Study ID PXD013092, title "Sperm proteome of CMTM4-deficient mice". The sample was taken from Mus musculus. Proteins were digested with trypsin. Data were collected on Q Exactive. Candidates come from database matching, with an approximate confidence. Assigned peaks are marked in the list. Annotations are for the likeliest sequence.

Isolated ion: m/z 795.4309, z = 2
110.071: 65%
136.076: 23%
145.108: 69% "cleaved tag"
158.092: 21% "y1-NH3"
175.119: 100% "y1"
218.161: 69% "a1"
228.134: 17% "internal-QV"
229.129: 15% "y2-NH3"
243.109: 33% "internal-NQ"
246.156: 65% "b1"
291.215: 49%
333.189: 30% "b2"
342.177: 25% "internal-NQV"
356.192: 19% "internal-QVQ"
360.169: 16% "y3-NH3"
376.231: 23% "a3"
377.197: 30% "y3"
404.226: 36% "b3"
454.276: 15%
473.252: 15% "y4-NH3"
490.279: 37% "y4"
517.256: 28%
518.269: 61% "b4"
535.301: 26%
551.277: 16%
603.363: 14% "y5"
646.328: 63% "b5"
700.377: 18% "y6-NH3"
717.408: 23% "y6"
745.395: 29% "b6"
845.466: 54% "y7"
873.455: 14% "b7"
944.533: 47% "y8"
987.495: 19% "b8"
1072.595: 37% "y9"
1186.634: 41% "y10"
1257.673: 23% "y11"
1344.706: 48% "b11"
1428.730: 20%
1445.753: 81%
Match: [+144.1021]-TSANQVQNIIMAR
Confidence: very high, 99%
Modified residues: an iTRAQ 4-plex tag on the N-terminus
Elemental formula: C63[13C]3H116N21[15N]O21S
Calculated monoisotopic mass: 1588.8477 Da
Intensity explained: 78%
Source protein: Dynein axonemal heavy chain 12 (Dnah12, Q3V0Q1)
Protein's organism: Mus musculus
Order not shown by the fragments: none